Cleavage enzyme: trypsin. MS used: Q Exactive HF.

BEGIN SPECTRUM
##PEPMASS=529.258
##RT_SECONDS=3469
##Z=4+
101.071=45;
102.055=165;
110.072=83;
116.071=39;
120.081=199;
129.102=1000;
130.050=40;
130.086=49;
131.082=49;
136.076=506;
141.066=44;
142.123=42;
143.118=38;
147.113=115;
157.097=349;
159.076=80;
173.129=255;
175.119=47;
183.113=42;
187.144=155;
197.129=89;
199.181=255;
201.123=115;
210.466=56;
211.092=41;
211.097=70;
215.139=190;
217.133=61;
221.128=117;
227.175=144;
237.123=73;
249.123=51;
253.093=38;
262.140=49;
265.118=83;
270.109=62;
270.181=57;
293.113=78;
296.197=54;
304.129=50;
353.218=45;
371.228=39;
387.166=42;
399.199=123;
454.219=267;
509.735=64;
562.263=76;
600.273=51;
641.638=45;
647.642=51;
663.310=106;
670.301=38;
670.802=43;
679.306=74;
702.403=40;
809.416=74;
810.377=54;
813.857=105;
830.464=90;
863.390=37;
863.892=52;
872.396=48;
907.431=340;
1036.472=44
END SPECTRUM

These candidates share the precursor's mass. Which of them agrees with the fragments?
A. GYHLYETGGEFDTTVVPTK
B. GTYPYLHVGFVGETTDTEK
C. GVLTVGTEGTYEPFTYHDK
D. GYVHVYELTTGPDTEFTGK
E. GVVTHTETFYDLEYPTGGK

Choose C, GVLTVGTEGTYEPFTYHDK. The counts of b and y ions that match are 1 for A, 2 for B, 15 for C, 1 for D and 3 for E.

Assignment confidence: 99%
Marked peaks:
147.113 → y1
262.140 → y2
399.199 → y3
562.263 → y4
663.310 → y5
810.377 → y6
907.431 → y7
454.219 → y7++
1036.472 → y8
600.273 → y9++
679.306 → y11++
872.396 → y15++
157.097 → b2
270.181 → b3
371.228 → b4
130.086 → y1-NH3
509.735 → y8-H2O++
670.301 → y11-H2O++
813.857 → y14-H2O++
863.390 → y15-H2O++
353.218 → b4-H2O
129.102 → a2
131.082 → int GT-CO
141.066 → int GT-H2O
159.076 → int GT
173.129 → int TV-CO
183.113 → int TV-H2O
187.144 → int LT-CO
197.129 → int LT-H2O
201.123 → int TV
215.139 → int LT
221.128 → int FT-CO
237.123 → int TY-CO
249.123 → int FT
253.093 → int HD
265.118 → int TY
293.113 → int YE
102.055 → imm. E
110.072 → imm. H
120.081 → imm. F
136.076 → imm. Y
670.802 → y11-H2O++ iso1
863.892 → y15-H2O++ iso1